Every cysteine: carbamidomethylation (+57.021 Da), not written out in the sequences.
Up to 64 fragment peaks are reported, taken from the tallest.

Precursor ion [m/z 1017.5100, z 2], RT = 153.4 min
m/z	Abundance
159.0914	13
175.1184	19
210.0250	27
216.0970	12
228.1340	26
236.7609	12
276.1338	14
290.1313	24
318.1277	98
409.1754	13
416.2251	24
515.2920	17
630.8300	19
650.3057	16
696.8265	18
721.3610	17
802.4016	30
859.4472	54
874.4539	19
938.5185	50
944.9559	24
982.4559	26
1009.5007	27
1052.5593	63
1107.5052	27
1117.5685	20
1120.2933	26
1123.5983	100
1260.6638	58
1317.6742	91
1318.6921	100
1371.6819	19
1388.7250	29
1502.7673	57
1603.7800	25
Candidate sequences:
1. MWITNAGHANWFFVLAR (0.99)
Formula: C97H136N26O21S
Calculated mass: 2033.0094 Da
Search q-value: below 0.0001
Protein: Medium-chain specific acyl-CoA dehydrogenase, mitochondrial (acdh-7, Q22781)
Protein positions: 177-193
Measured neutral mass: 2033.005 Da
What each peak is:
Imm-W 159.0914
y1 175.1184
internal TN 216.0970
a2 290.1313
b2 318.1277
y10^2 630.8300
y14^2 802.4016
y7 938.5185
b9 982.4559
y8 1052.5593
y9 1123.5983
y10 1260.6638
y11 1317.6742
y12-NH3 1371.6819
y12 1388.7250
y13 1502.7673

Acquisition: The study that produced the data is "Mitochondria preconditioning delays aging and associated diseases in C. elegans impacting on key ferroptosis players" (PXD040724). The sample was taken from Caenorhabditis elegans. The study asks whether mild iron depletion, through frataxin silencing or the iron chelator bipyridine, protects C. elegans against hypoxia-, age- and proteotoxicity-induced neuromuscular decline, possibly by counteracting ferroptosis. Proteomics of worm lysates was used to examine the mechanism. Conditions of this sample: material: whole worms; extract: tryptic digest of worm lysate. The peptides come from proteins digested with trypsin. The experiment used Q Exactive as its mass spectrometer.